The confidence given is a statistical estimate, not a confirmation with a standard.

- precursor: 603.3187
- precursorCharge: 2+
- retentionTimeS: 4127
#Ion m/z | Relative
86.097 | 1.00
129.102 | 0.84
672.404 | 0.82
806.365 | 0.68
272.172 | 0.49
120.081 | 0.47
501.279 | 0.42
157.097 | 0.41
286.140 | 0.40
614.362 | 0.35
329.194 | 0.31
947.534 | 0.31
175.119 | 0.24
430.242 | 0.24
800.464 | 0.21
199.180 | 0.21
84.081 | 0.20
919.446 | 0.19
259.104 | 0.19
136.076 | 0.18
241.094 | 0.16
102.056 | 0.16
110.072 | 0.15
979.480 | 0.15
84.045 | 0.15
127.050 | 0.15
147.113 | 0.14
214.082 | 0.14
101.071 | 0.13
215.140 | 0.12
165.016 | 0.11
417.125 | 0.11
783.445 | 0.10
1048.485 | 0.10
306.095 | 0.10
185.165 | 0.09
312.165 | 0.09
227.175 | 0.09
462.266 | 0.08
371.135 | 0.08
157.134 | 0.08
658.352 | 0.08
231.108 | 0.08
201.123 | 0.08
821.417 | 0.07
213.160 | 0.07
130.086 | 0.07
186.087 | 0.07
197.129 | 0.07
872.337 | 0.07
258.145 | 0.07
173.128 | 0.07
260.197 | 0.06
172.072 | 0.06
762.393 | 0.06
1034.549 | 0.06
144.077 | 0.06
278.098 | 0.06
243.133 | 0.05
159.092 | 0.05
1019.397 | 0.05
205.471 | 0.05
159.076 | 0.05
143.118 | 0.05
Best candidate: (cam)-NSFQPISSLR (confidence 0.80)
Observed mass: 1204.623 Da
Assignments: 84.05: imm Q-NH3 | 86.10: imm L/I | 101.07: imm Q | 120.08: imm F | 144.08: a1 | 172.07: b1 | 175.12: y1 | 231.11: a2 | 241.09: b2-H2O | 259.10: b2 | 462.27: y4 | 672.40: y6 | 800.46: y7 | 947.53: y8

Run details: Species of origin: Homo sapiens. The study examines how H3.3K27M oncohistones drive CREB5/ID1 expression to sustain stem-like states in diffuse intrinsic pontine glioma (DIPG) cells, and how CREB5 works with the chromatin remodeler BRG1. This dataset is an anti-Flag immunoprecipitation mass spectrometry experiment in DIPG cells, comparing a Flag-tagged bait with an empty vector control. The peptides come from proteins digested with trypsin. Note that the data were acquired on Q Exactive HF with HCD fragmentation.